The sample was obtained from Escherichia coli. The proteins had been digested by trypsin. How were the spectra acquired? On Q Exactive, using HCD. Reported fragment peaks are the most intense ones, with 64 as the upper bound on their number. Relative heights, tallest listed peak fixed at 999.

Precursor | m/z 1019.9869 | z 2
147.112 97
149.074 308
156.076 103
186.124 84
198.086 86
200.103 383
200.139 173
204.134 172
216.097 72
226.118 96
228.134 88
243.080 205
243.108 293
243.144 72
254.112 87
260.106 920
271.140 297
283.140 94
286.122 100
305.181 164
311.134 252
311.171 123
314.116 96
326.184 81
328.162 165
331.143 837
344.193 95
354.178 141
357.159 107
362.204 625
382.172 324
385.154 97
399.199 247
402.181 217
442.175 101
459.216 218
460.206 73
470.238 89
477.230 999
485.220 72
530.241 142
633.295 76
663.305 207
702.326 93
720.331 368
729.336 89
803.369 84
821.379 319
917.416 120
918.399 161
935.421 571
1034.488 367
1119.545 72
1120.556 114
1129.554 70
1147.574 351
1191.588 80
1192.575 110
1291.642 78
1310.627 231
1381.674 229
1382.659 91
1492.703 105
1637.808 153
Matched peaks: y1 at 147.112; y2 at 204.134; y3 at 305.181; y4 at 362.204; y5 at 477.230; y6 at 663.305; y7 at 720.331; y8 at 821.379; y9 at 935.421; y10 at 1034.488; y11 at 1147.574; y12 at 1310.627; y13 at 1381.674; b2 at 260.106; b3 at 331.143; b4 at 402.181; b6 at 530.241; b8 at 729.336; y2-H2O at 186.124; y4-H2O at 344.193; y5-H2O at 459.216; y5-NH3 at 460.206; y7-H2O at 702.326; y8-H2O at 803.369; y9-H2O at 917.416; y9-NH3 at 918.399; y11-H2O at 1129.554; y14-NH3 at 1492.703; b2-NH3 at 243.080; b3-NH3 at 314.116; b4-NH3 at 385.154; b5-NH3 at 442.175; int NT-H2O at 198.086; int QA at 200.103; int NT at 216.097; int QAA at 271.140; int QAAG at 328.162
Peptide: MQAAGAQAYLVNTGWN(deam)GTGK
ID confidence: high, 99%
Close rivals: none close
Modifications: deamidation on N16
Molecular formula: C88H135N25O29S
Theoretical neutral mass: 2037.9578 Da
Intensity explained: 72%
Backbone bonds with an ion: 17 of 19
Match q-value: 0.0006
Stretches of unproven order: M1-Q2, G5-A6